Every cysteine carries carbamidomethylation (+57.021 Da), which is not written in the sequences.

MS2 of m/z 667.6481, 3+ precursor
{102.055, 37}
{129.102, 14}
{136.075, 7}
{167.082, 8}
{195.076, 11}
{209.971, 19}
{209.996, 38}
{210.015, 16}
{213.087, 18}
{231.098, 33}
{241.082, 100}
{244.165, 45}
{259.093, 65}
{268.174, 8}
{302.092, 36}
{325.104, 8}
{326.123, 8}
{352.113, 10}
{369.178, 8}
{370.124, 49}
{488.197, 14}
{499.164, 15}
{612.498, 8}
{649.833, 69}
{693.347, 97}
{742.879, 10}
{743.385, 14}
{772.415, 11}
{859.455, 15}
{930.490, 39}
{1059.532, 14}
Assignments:
- 102.06: a1
- 129.10: y1-18
- 231.10: a2
- 241.08: b2-18
- 244.17: y2
- 259.09: b2
- 369.18: int. PAAE
- 370.12: b3-18
- 499.16: b4-18
- 649.83: y13^2+
- 693.35: y14^2+
- 742.88: y15^2+
- 743.39: y15^2+ M+1
- 772.42: y7
- 859.46: y8
- 930.49: y9
- 1059.53: y10
Plausible peptides:
1. EEEEVSPAAEASAEEAKPK | 0.99
Chemical formula: C83H133N21O36
Intensity explained: 75%
Cleavages seen: 9 of 18
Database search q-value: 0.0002
Neutral mass: 1999.922 Da
Order taken from the database: P7-A9, A13-K17, P18-K19

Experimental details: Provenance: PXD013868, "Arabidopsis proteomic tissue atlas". organism=Arabidopsis thaliana. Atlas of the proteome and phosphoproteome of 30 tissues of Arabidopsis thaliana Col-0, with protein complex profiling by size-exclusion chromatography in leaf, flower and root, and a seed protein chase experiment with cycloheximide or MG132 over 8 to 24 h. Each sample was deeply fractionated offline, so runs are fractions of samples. Sample details: strain: Columbia-0; genotype: wild type. The proteins were cleaved with trypsin. Measured on Q Exactive HF (HCD).